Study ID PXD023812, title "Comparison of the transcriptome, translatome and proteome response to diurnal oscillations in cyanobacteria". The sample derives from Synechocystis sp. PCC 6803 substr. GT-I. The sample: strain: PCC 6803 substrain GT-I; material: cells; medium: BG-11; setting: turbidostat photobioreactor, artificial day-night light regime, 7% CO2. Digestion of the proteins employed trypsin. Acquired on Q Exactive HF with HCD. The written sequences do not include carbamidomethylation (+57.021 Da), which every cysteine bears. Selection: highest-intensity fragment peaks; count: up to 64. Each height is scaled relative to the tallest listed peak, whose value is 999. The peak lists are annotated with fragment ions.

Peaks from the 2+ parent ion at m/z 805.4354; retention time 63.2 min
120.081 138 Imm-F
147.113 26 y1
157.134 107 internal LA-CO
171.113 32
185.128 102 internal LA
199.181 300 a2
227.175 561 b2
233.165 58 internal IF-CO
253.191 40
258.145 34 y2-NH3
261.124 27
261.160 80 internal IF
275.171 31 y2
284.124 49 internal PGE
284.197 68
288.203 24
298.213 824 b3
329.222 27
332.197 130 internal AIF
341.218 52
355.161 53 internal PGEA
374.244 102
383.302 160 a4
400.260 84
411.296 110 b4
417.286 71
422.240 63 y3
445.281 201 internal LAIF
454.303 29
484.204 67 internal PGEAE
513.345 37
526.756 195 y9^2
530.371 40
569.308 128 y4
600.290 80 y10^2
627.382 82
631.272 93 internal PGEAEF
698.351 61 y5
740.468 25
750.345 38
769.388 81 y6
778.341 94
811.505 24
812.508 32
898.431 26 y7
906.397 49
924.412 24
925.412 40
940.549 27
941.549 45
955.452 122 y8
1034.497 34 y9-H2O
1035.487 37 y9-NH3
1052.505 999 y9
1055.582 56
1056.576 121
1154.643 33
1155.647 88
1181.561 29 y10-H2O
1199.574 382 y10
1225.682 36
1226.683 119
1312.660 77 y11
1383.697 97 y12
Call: LLAIFPGEAEFFQK (prob. 99%)
Calculated monoisotopic mass: 1608.8552 Da
Mass error: +0.7 ppm
Matched intensity: 78%
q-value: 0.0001
From protein: Lipid-A-disaccharide synthase (lpxB, Q57310)
Species: Synechocystis sp.
Neutral mass: 1608.856 Da
Residues whose order the peaks leave open: none
Probable second peptide in the scan: LGIVAVDEAIPLELR (2+), giving b2 171.113 | b3 284.197 | y2 288.203 | b5 454.303 | y5 627.382 | y6 740.468 | y7 811.505 | y8 940.549 | y10 1154.643 | y11 1225.682